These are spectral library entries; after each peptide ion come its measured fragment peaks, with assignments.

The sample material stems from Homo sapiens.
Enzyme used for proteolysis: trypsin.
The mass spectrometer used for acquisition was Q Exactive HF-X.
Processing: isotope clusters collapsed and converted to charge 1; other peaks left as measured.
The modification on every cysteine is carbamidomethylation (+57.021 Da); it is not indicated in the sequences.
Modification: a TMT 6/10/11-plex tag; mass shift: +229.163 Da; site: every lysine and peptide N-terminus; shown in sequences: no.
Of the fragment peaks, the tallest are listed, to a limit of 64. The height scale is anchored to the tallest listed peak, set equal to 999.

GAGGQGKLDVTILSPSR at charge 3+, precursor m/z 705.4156
2114.24,999[p]  1958.11,529  2114.05,416
230.17,258[intact tag]  1242.72,235[b9]  1108.53,207
390.21,204  175.12,196[y1]  1957.93,159
1221.61,146  136.08,127  1619.95,122
1442.84,121[b11]  872.52,113[y8]  1334.70,108
687.36,105  1940.09,104  2096.22,98
1724.84,91  1116.63,80  433.30,76
342.18,71[y3-NH3]  1014.61,70[b7]  1112.67,67
1080.54,65  1555.92,64[b12]  1006.52,60
1781.98,60  1801.98,57  780.35,56
1341.79,56[b10]  799.40,56  1086.60,56
1867.07,54  322.19,54  1403.72,53
670.34,51  618.32,51  1176.67,50
592.36,49  1757.03,48  213.21,48
1885.07,47  893.44,47  1495.73,46
158.09,45[y1-NH3]  376.28,43  446.24,42[y4]
1669.01,40[b13]  1467.73,38  1424.83,38[b11-H2O]
359.20,37[y3]  1091.50,34  951.49,33
505.24,33  572.33,32  133.04,32
112.09,32[Imm-R-NH3]  274.12,32  779.35,32
2097.03,31  1698.82,30  773.45,30[y7]
1193.62,30
Certainty: secure, 99%

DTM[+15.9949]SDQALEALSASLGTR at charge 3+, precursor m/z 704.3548
994.44,999[b7]  230.17,639[intact tag]  2111.20,559
691.37,470[y7]  923.40,465[b6]  795.34,380[b5]
376.28,314  175.12,312[y1]  875.50,307[y9]
120.08,302  782.50,291  1004.54,287[y10]
631.45,265  804.46,260[y8]  1954.08,234
572.36,226  604.34,204[y6]  593.28,190[b3]
110.07,176  533.30,174[y5]  136.08,169
930.44,154[b7-CH4SO]  536.31,151  1223.62,150
101.07,150[Imm-Q]  680.31,146[b4]  812.37,128
243.13,127[internal LE]  558.35,123  1407.89,120
1937.05,116  672.39,114  331.22,114
859.40,112[b6-CH4SO]  905.39,112[b6-H2O]  2655.56,109
777.33,108[b5-H2O]  471.31,100  896.59,100
731.34,96[b5-CH4SO]  554.35,95  1164.69,94
297.14,92  800.44,92  333.19,91[y3]
157.13,89[internal AL-CO]  1117.62,86[y11]  358.23,84
444.30,81  1958.09,80  158.09,78[y1-NH3]
185.13,72[internal AL]  446.27,71[y4]  2093.19,71
446.25,70[b2]  316.16,70[y3-NH3]  986.53,67[y10-H2O]
647.34,67  1107.52,65[b8]  102.05,63[Imm-E]
1093.66,62  314.17,62[internal ALE]  159.09,60
665.37,60
Certainty: secure, 98%

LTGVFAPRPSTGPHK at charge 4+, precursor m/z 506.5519
1012.62,999  489.31,893  376.28,840[y1]
1413.80,742[b12]  513.33,581[y2]  230.17,553[intact tag]
120.08,500[Imm-F]  1868.15,373  600.39,346[b4]
1385.81,343[a12]  501.32,298[b3]  1423.80,295[y11]
110.07,265[Imm-H]  1205.69,221[y9]  952.54,215[y7]
136.08,200  1012.09,177[p++]  1073.62,166
1517.98,162  1144.65,153  747.46,147[b5]
1276.73,142[y10]  610.39,134[y3]  1680.94,130[y14]
343.25,126[b1]  1369.78,124  471.30,123
489.36,121  175.12,114  571.36,108
213.54,107  1579.89,93[y13]  667.41,85[y4]
1328.79,83[a11]  818.50,82[b6]  572.40,73[a4]
237.13,72  1188.67,70[y9-NH3]  1517.79,66
442.32,66  477.32,64  473.33,62[a3]
1959.28,60  1395.79,60[b12-H2O]  447.31,57
1341.78,57  682.93,56  1713.02,52
287.18,52  1071.65,49[b8]  1979.16,49
1518.20,49  855.50,48  315.26,43[a1]
1356.78,42[b11]  629.87,39  1091.62,39[y8-NH3]
444.30,38[b2]  1255.73,38[b10]  157.13,37
1360.86,37  159.09,35  248.18,35
1230.73,35
Certainty: secure, 99%

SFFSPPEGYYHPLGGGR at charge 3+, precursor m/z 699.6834
376.28,999  230.17,932[intact tag]  556.32,731[y6]
110.07,728[Imm-H]  629.35,477  791.39,433
475.34,413  136.08,383[Imm-Y]  831.42,376
120.08,362[Imm-F]  175.12,348[y1]  890.45,334
473.33,296  611.34,271[b3]  456.31,253
718.45,234  447.15,211  900.52,209
336.12,208  775.41,205  1078.54,196[b8]
543.37,184  562.38,181  1942.14,171
104.05,162  101.07,152  501.29,151
464.27,147[b2]  1096.71,141  763.40,138
487.31,135  291.10,135  329.75,134
680.36,134[b4-H2O]  442.31,133  693.38,132[y7]
1088.59,130  248.18,129  1003.54,127
133.04,126  531.28,126  346.19,122[y4]
1037.50,122  1412.78,122  343.75,122
571.37,122  589.30,121  645.41,116
644.36,114  159.09,113  505.84,112
461.25,112  862.47,105  294.22,100
463.31,100  661.42,95  599.88,94
878.47,93  550.34,92  158.09,86[y1-NH3]
1302.62,81[y12]  185.09,80  216.10,80
574.34,80
Certainty: secure, 99%